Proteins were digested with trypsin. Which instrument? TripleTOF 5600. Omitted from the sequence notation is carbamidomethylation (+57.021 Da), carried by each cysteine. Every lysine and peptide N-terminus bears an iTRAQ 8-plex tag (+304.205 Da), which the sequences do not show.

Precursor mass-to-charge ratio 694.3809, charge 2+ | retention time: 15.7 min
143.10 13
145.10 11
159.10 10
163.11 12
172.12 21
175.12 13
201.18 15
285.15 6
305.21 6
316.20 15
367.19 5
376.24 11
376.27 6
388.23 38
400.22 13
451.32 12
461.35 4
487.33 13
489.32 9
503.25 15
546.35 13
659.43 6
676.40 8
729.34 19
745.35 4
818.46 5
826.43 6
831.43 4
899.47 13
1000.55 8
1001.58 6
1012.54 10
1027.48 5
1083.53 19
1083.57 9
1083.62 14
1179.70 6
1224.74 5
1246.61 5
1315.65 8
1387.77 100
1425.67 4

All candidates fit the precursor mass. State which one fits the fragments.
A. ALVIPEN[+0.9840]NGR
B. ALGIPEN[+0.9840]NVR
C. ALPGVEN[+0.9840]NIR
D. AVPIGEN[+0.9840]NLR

Option B. A count of matched b and y ions gives 2 for A, 8 for B, 2 for C and 1 for D.

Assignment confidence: 99%
Peak assignments: parent 1387.77, y3 388.23, y6 729.34, y4 503.25, y8 899.47, b3 546.35, b1 376.24, y9 1012.54, b7 1000.55, b4 659.43, a2 461.35